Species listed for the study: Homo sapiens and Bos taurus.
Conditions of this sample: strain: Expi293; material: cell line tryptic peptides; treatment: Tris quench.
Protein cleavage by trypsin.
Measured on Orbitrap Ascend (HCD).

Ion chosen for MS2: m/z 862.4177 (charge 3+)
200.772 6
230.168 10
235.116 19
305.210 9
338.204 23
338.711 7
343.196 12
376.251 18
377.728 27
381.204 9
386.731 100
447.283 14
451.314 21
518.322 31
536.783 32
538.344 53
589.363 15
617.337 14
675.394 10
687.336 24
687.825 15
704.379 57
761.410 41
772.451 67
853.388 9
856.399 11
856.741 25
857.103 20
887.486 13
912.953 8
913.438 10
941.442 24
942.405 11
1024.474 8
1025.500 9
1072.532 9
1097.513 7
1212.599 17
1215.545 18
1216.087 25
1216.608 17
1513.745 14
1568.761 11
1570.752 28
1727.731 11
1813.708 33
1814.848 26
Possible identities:
1) [TMTpro]-AAAADGPPAADGEDGQDPHSK[TMTpro] (almost certain)
Modifications: a TMTpro tag on the N-terminus and a TMTpro tag on K21 | Chemical formula: C96[13C]14H171N27[15N]4O40 | Error: -13.1 ppm | Backbone bonds with an ion: 14 of 20 | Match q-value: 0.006 | Source protein: Thioredoxin domain-containing protein 5 (TXNDC5, Q8NBS9) | Residues: 43-63 | Taxon: Homo sapiens | Observed mass: 2584.231 Da | Specificity: one end was not made by the enzyme | Order not fixed by the main ion series: P7-D11, G12-D14
Annotated peaks:
| m/z | ion |
|---|---|
| 235.116 | int(PH) |
| 305.210 | cleaved tag |
| 338.204 | y3^2 |
| 376.251 | b1 |
| 377.728 | y4-H2O^2 |
| 386.731 | y4^2 |
| 447.283 | b2 |
| 451.314 | y1 |
| 518.322 | b3 |
| 536.783 | y7^2 |
| 538.344 | y2 |
| 589.363 | b4 |
| 675.394 | y3 |
| 687.336 | y10^2 |
| 704.379 | b5 |
| 761.410 | b6 |
| 772.451 | y4 |
| 856.741 | prec-NH3^3 |
| 887.486 | y5 |
| 912.953 | y15^2 |
| 941.442 | y16^2 |
| 1024.474 | b19^2 |
| 1212.599 | b11 |
| 1570.752 | b15 |